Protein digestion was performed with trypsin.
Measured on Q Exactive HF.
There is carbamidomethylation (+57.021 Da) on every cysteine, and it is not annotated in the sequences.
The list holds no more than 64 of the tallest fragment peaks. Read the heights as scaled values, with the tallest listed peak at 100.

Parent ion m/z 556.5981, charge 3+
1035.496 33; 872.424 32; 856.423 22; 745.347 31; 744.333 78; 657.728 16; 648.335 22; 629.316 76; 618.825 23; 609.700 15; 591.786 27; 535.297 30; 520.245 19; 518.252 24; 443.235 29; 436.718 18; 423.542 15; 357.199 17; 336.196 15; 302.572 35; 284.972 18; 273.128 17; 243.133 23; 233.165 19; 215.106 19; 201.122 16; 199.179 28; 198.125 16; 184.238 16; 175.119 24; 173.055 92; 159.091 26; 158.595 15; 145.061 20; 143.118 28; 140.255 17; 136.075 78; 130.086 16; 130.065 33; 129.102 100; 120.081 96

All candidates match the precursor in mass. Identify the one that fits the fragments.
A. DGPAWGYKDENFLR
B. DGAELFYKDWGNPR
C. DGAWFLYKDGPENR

Result: B, DGAELFYKDWGNPR.

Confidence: 99%
What each peak is:
120.081,immonium F
136.075,immonium Y
145.061,a2
159.091,immonium W
173.055,b2
175.119,y1
243.133,internal-EL
436.718,y7^2+
443.235,y4
518.252,y8^2+
520.245,b9^2+
591.786,y9^2+
629.316,y5
648.335,y10^2+
744.333,y6
872.424,y7
1035.496,y8